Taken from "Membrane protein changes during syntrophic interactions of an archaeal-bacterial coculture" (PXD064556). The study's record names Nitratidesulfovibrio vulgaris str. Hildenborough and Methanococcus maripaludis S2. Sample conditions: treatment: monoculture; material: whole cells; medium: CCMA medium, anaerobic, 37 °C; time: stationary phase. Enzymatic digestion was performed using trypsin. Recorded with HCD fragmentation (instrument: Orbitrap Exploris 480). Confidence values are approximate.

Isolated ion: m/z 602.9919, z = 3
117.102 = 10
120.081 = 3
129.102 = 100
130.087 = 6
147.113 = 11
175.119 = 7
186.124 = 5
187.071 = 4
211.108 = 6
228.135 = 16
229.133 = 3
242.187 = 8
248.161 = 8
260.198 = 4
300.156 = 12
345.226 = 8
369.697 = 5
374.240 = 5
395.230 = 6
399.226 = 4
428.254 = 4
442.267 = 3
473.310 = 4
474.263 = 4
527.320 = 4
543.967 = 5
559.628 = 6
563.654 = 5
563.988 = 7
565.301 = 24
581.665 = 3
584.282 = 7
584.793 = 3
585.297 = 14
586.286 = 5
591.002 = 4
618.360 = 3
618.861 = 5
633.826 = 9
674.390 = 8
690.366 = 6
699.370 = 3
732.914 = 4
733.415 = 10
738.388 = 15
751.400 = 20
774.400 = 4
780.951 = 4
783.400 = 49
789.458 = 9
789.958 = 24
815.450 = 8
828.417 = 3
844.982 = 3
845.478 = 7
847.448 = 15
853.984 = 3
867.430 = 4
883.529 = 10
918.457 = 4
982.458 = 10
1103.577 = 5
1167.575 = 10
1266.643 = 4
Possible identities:
* IKGEIVGKDEPM[Oxidation]VFTK (high, 90%)
Mods: oxidation on M12
Chemical formula: C81H135N19O25S
Calculated monoisotopic mass: 1805.9597 Da
Precursor error: -3.2 ppm
Intensity explained: 62%
Bond coverage: 11 of 15
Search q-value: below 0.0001
Protein: Large ribosomal subunit protein eL20 (rpl18a, Q6M157)
Protein's organism: Methanococcus maripaludis
Precursor neutral mass: 1805.954 Da
Order not fixed by the main ion series: G3-E4, G7-K8, P11-V13
Fragment ions:
y1+	147.113
y2+	248.161
y3+	395.230
y6+	738.388
y6++	369.697
y7+	867.430
y8+	982.458
y10+	1167.575
y11+	1266.643
y11++	633.826
y12++	690.366
y14++	783.400
y15++	847.448
y15+++	565.301
b2+	242.187
b4+	428.254
y1-H2O+	129.102
y1-NH3+	130.087
y6-CH4SO+	674.390
y8-CH4SO+	918.457
y10-CH4SO+	1103.577
y14-CH4SO++	751.400
y14-H2O++	774.400
y15-CH4SO++	815.450
precursor-CH4SO+++	581.665
int. GEI	300.156
int. GEIV	399.226
immonium F	120.081
Likely interfering peptide: VQLTQHSKPDVVVNIK, 3+, precursor 602.35. Ions: b2+ 228.135, y2+ 260.198, y3+ 374.240, b4+ 442.267, y4+ 473.310, y8+ 883.529